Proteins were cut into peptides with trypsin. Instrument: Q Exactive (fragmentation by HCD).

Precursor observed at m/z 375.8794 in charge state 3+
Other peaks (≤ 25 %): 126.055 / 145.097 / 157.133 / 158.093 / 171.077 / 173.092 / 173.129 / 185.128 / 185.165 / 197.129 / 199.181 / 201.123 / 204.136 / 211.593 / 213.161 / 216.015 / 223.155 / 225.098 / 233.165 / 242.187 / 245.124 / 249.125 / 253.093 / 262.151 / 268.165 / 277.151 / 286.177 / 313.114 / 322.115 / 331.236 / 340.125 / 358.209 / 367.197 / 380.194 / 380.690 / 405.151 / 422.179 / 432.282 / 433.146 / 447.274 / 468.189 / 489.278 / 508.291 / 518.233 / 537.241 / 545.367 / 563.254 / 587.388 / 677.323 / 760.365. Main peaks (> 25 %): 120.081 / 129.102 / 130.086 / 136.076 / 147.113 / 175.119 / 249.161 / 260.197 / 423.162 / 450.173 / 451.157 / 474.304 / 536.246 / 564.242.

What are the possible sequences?
1. QSDHILTALK | 99%

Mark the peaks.
y1-H2O (129.102); y1-NH3 (130.086); y1 (147.113); y2-H2O (242.187); y2 (260.197); LTA-H2O internal (268.165); LTA internal (286.177); b3-H2O (313.114); SDH-H2O internal (322.115); y3 (331.236); SDH internal (340.125); y4 (432.282); b4-H2O (450.173); b4-NH3 (451.157); b4 (468.189); y5 (545.367); b5-H2O (563.254); b5-NH3 (564.242); b6-NH3 (677.323)

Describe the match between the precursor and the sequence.
Referenced to the computed m/z of 375.8803, the error is -2.3 ppm.

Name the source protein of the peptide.
Ras GTPase-activating-like protein IQGAP2 (Iqgap2, Q3UQ44), residues 553 to 562.

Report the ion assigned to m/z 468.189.
The ion at m/z 468.189 is b4, corresponding to the first 4 residues (QSDH), charge 1+.